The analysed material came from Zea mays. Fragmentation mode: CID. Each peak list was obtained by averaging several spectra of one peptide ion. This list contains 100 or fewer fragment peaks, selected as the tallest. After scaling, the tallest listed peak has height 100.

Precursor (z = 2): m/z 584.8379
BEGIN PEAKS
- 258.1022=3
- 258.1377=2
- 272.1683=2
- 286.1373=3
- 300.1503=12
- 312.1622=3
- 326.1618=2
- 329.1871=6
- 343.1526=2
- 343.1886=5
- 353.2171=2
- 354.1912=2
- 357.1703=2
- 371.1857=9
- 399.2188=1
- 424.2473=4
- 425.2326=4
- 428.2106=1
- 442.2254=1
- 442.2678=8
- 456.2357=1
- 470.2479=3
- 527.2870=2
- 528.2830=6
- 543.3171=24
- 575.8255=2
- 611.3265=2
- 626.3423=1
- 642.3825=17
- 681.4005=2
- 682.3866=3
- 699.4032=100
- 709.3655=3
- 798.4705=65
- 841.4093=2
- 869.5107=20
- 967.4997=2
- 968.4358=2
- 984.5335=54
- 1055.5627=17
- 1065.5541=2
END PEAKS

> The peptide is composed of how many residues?
Residue count: 12.

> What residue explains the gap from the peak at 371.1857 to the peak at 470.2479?
The gap amounts to 99.0622; the matching residue is valine (V) at residue mass 99.0684.

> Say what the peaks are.
m/z 258.1022: AN(+0.98)A internal
m/z 258.1377: GVT internal
m/z 272.1683: y2
m/z 286.1373: N(+0.98)AV internal
m/z 300.1503: b3
m/z 312.1622: y3-17
m/z 329.1871: y3
m/z 343.1526: N(+0.98)AVG internal
m/z 343.1886: a4
m/z 357.1703: AN(+0.98)AV internal
m/z 371.1857: b4
m/z 442.2678: y4
m/z 470.2479: b5
m/z 528.2830: y11^2+
m/z 543.3171: y5
m/z 575.8255: p-18^2+
m/z 626.3423: b7
m/z 642.3825: y6
m/z 681.4005: y7-18
m/z 682.3866: y7-17
m/z 699.4032: y7
m/z 709.3655: b8-18
m/z 798.4705: y8
m/z 869.5107: y9
m/z 967.4997: y10-17
m/z 984.5335: y10
m/z 1055.5627: y11

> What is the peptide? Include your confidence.
LAN(+0.98)AVGVTLGPR
P(correct): 99%

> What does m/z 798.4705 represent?
The signal at m/z 798.4705 is annotated y8: the last 8 residues (VGVTLGPR), charge 1+.

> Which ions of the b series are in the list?
b3, b4, b5 and b7.

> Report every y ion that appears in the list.
y2, y3, y4, y5, y6, y7, y8, y9, y10 and y11.

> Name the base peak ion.
At m/z 699.4032: y7, corresponding to the last 7 residues (GVTLGPR), charge 1+.